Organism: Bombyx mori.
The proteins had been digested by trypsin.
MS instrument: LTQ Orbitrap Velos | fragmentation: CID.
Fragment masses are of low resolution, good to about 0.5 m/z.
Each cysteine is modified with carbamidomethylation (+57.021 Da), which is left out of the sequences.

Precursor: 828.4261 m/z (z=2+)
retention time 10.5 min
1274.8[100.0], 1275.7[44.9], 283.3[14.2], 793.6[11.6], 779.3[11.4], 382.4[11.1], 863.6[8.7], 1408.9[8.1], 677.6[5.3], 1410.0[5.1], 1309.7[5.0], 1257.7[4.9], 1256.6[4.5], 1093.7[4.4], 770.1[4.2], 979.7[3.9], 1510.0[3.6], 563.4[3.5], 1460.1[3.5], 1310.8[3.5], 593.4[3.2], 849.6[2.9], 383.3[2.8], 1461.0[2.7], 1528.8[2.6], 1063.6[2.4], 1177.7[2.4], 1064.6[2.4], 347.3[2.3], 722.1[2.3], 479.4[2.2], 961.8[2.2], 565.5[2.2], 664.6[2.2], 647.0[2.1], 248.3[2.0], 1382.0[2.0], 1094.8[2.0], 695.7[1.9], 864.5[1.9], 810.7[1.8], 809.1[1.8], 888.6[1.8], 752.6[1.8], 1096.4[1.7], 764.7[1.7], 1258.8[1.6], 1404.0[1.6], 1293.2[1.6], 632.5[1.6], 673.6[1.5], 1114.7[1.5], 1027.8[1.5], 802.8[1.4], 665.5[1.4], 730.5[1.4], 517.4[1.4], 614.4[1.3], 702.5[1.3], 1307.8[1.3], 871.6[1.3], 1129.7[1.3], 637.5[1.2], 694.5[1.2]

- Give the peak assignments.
  248.3 → y2
347.3 → y3
382.4 → b4
383.3 → b4 M+1
479.4 → b5
563.4 → y5
565.5 → a6
593.4 → b6
664.6 → b7
677.6 → y6
770.1 → y14-H2O^2+
779.3 → y14^2+
793.6 → b8
863.6 → y7
864.5 → y7 M+1
961.8 → b9-H2O
979.7 → b9
1063.6 → y9
1093.7 → b10
1094.8 → b10 M+1
1177.7 → y10
1256.6 → y11-H2O
1257.7 → y11-NH3
1258.8 → y11-NH3 M+1
1274.8 → y11
1275.7 → y11 M+1
1309.7 → b12
1310.8 → b12 M+1
1408.9 → b13
1410.0 → b13 M+1
1510.0 → b14

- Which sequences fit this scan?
  VPGKPNAEWNSEVTK - 0.99

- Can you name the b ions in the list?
  b4, b5, b6, b7, b8, b9, b10, b12, b13 and b14.